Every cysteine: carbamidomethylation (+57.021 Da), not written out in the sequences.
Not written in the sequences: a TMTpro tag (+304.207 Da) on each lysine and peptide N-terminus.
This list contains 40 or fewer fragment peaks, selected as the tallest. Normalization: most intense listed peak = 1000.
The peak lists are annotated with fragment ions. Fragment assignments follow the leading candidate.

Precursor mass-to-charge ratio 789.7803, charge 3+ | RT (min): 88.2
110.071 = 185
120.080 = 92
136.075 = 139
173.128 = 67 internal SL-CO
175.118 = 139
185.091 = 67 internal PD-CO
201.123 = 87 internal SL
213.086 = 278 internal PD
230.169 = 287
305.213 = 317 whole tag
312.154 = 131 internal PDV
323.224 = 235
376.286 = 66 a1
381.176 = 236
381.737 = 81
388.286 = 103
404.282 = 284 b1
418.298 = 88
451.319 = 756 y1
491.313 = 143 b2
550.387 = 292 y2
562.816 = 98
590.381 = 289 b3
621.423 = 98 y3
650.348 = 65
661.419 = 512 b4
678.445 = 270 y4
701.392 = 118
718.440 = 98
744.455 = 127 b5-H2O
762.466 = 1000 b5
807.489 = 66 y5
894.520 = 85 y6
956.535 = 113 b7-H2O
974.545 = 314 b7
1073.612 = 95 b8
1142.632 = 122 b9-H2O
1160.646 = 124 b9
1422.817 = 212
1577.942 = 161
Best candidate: VSVATPDVSLEASEGAVK, 0.99
Formula: C91[13C]14H177N21[15N]4O35
Theoretical neutral mass: 2366.3190 Da
Error: +0.0 ppm
Intensity explained: 71%
Protein's organism: Mus musculus

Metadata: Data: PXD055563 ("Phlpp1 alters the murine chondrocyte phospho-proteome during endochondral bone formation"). The analysed material came from Mus musculus. Experimental condition: material: chondrocytes; extract: total protein (unenriched); fraction: 12. Enzyme: trypsin. Instrument for these spectra: Orbitrap Fusion Lumos.